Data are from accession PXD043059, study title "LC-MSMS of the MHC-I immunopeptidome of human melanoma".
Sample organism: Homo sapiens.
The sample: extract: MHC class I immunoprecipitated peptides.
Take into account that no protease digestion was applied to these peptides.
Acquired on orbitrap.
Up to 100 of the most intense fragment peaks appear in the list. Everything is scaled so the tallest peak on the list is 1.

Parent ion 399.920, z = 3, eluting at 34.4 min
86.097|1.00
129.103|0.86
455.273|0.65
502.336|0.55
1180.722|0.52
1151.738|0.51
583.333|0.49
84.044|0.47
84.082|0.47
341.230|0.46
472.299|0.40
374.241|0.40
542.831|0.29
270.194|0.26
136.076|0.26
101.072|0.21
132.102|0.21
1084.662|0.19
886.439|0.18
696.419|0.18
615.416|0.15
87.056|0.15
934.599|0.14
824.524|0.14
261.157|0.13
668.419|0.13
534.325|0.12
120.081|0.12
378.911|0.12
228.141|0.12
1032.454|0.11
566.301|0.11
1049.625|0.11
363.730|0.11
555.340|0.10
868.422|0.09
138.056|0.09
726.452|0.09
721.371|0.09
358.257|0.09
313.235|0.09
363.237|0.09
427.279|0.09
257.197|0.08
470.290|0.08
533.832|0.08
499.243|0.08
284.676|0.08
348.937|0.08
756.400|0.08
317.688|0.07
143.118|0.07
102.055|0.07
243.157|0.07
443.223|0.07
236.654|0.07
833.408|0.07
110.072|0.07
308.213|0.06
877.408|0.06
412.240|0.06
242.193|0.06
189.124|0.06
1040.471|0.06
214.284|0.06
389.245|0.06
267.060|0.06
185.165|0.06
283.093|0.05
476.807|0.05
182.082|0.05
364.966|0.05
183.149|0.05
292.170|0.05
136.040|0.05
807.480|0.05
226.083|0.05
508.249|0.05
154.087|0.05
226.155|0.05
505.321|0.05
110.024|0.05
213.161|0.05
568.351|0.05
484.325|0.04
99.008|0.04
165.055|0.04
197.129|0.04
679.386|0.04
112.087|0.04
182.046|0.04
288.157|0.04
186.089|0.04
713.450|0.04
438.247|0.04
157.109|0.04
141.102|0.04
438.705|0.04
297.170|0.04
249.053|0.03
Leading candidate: RLANQLKKGGL
Certainty: 99%
Other contenders: none close
Modifications: none
Molecular formula: C52H96N18O14
Backbone bonds with an ion: 9 of 10
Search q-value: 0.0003
From protein: Solute carrier family 12 member 9 (SLC12A9, Q9BXP2)
Organism: Homo sapiens
Observed mass: 1196.738 Da
Residues the ladder does not order: R1-L2
Fragment annotation: 132.102 (y1), 189.124 (y2), 374.241 (y4), 502.336 (y5), 615.416 (y6), 308.213 (y6++), 270.194 (b2), 341.230 (b3), 455.273 (b4), 228.141 (b4++), 583.333 (b5), 292.170 (b5++), 696.419 (b6), 476.807 (b8++), 505.321 (b9++), 533.832 (b10++), 243.157 (y5-NH3++), 726.452 (y7-NH3), 363.730 (y7-NH3++), 438.247 (b4-NH3), 566.301 (b5-NH3), 679.386 (b6-NH3), 807.480 (b7-NH3), 934.599 (b8-H2O), 1049.625 (b10-NH3), 313.235 (a3), 427.279 (a4), 555.340 (a5), 668.419 (a6), 186.089 (int(AN)), 257.197 (int(KK)), 84.044 (imm. Q-NH3), 84.082 (imm. K-NH3), 86.097 (imm. L/I), 87.056 (imm. N), 101.072 (imm. Q), 112.087 (imm. R-NH3)